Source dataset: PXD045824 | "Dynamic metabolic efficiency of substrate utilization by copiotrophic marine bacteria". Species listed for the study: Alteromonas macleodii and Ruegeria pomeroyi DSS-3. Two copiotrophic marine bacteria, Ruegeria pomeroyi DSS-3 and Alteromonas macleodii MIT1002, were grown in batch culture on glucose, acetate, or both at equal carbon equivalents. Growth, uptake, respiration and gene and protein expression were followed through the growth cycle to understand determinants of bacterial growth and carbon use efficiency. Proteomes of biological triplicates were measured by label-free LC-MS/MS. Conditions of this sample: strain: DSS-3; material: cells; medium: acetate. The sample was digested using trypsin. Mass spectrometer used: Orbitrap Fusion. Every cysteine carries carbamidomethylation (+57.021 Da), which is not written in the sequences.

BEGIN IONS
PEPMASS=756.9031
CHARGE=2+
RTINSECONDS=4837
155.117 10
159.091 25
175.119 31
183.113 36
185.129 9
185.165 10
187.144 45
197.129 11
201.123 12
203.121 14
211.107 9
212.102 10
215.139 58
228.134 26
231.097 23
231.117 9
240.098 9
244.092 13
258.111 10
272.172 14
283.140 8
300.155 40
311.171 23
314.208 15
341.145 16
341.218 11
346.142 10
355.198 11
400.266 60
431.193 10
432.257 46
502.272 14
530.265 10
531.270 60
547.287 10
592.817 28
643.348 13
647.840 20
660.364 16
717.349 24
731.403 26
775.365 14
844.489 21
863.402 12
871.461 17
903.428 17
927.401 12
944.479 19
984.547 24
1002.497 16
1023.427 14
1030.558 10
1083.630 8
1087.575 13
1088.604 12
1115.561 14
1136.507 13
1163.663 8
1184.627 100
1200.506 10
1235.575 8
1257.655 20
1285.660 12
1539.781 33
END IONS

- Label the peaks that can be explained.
  y12 1184.627
y4 432.257
int. GEL 300.155
b2-H2O 183.113
y1 175.119
y12²⁺ 592.817
y7 731.403
b3-H2O 311.171
y8 844.489
y13-H2O²⁺ 647.840
int. PGGE 341.145
y6 660.364
int. GGE 244.092
y11 1087.575
b2 201.123
int. PGG 212.102
y5 547.287
y10 1030.558
int. QPG 283.140

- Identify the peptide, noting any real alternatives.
  VTQPGGELALDGSLR, high, 99%

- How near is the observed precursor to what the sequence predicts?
  The mass error is -1.8 ppm, as the calculated m/z is 756.9045.

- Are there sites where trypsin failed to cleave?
  No site was missed.